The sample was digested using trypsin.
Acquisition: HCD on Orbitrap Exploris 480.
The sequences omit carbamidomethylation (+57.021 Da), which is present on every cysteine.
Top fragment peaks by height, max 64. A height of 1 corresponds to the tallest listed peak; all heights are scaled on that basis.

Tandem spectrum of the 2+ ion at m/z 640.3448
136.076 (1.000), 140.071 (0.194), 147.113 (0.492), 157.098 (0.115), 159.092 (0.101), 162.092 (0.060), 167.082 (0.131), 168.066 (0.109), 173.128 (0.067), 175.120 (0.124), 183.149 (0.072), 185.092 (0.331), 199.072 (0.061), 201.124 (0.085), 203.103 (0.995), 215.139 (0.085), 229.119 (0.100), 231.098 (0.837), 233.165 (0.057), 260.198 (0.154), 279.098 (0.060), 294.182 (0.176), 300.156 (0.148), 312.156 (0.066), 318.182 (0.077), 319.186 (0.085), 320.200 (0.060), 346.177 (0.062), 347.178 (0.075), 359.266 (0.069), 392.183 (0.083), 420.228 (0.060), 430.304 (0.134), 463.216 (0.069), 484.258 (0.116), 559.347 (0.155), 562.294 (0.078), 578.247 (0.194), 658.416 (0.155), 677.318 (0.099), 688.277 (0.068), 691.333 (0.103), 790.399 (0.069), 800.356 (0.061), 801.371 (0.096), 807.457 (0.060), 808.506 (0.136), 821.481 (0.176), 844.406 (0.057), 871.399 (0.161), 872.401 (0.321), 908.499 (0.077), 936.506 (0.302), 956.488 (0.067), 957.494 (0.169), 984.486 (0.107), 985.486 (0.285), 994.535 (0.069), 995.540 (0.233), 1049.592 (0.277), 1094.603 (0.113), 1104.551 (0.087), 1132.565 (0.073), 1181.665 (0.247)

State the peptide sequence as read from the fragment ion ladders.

The precursor is at m/z 640.3448, its charge is 2+, and its neutral mass is 1278.675 Da.

y ladder (C-terminus first), start = water + proton (19.018):
y1 147.113: +128.095 = K
y2 260.198: +113.085 = L/I
y3 359.266: +99.068 = V
y4 430.304: +71.038 = A
y5 559.347: +129.043 = E
y6 658.416: +99.069 = V
y7 821.481: +163.065 = Y
y8 936.506: +115.025 = D
y9 1049.592: +113.086 = L/I
Subtract the last y ion from the whole peptide (MH+): 230.09 = maybe E + T, or M + V; order not shown

Combined: [230.09 Da]LDYVEAVLK. These steps give only the mass of each gap. I and L are not distinguished.

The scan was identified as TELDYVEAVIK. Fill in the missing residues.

Gap 230.09 -> TE (230.090)
Its calculated mass is 1278.671 Da, and the precursor gives 1278.675.

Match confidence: high
Labelled peaks: 136.076 immonium Y, 203.103 a2, 231.098 b2, 147.113 y1, 936.506 y8, 1049.592 y9, 821.481 y7, 559.347 y5, 658.416 y6, 260.198 y2, 300.156 int. VEA, 430.304 y4, 229.119 int. LD, 201.124 int. LD-CO, 392.183 int. LDY, 359.266 y3, 279.098 int. DY